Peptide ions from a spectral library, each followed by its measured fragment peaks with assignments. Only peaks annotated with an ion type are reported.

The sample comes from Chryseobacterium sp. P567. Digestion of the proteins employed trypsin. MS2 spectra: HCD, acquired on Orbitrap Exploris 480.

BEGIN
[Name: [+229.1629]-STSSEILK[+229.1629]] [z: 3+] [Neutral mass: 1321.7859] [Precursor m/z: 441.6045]
#Ion m/z,int,assignment
230.170,48,intact tag
245.183,4,y2(2+)
317.202,5,b1
376.276,100,y1
418.251,7,b2
487.271,7,b3-H2O
489.360,90,y2
505.281,15,b3
564.319,6,a4
574.302,19,b4-H2O
592.313,21,b4
602.444,14,y3
693.361,26,a5
703.347,7,b5-H2O
721.356,83,b5
806.448,3,a6
834.438,9,b6
END
How sure: 99%

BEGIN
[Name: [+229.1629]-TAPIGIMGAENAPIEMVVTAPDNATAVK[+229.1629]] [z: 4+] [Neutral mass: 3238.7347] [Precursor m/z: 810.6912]
#Ion m/z,int,assignment
183.149,21,internal PI-CO
186.087,5,internal NA
189.069,7,internal MG
201.087,5,internal AE
211.144,16,internal PI
213.087,9,internal PD
226.082,5,internal EN-H2O
230.170,14,intact tag
244.093,6,internal EN
258.109,5,internal GAE
260.107,6,internal MGA
315.130,6,internal AEN
327.130,15,internal PDN
331.218,5,b1
340.187,49,internal PIE
360.159,5,internal EMV
376.276,60,y1
389.149,7,internal MGAE
398.167,12,internal APDN
402.255,23,b2
471.227,29,internal PIEM
475.344,51,y2
522.798,11,y8(2+)
546.382,41,y3
558.316,5,y9(2+)
570.298,18,internal PIEMV
612.392,19,b4
647.429,52,y4
669.362,6,internal PIEMVV
669.415,99,b5
718.466,13,y5
754.502,16,a6
782.497,100,b6
832.509,17,y6
913.537,29,b7
947.535,7,y7
970.559,17,b8
1026.578,7,y8-H2O
1027.567,8,y8-NH3
1041.597,14,b9
1044.588,88,y8
1115.627,13,y9
1170.638,12,b10
1216.672,17,y10
1284.682,10,b11
1315.743,12,y11
1355.720,28,b12
END
How sure: 99%

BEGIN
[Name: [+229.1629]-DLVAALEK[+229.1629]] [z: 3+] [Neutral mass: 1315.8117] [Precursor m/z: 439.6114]
#Ion m/z,int,assignment
115.086,2,internal AA-CO
143.081,2,internal AA
157.133,11,internal AL-CO
185.128,3,internal AL
215.139,7,internal LE-CO
230.170,15,intact tag
243.134,3,internal LE
244.157,9,y2-H2O(2+)
309.705,1,y3(2+)
345.197,20,b1
359.249,1,y1-NH3
376.276,62,y1
430.286,11,a2
458.281,47,b2
487.308,16,y2-H2O
505.318,100,y2
529.355,9,a3
557.349,68,b3
600.392,7,y3-H2O
618.402,28,y3
628.386,96,b4
671.429,6,y4-H2O
689.439,9,y4
699.424,53,b5
760.476,4,y5
812.506,2,b6
END
How sure: 99%

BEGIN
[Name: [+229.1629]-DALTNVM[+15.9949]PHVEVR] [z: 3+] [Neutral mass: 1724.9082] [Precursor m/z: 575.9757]
#Ion m/z,int,assignment
110.071,30,immonium H
158.092,5,y1-NH3
175.119,23,y1
198.087,5,internal TN-H2O
207.124,7,internal PH-CO
216.098,5,internal TN
230.170,25,intact tag
235.119,18,internal PH
274.187,30,y2
320.182,24,y5(2+)
345.197,7,b1
368.709,23,y6(2+)
403.230,9,y3
416.234,19,b2
502.298,24,y4
529.318,32,b3
554.644,19,prec-CH4SO(3+)
612.356,12,b4-H2O
630.365,29,b4
639.357,16,y5
716.413,6,a5
719.384,5,y6-NH3
726.397,9,b5-H2O
736.409,100,y6
744.408,88,b5
815.481,10,a6
819.446,16,y7-CH4SO
843.475,26,b6
883.445,5,y7
926.509,6,b7-CH4SO
990.513,7,b7
END
How sure: 99%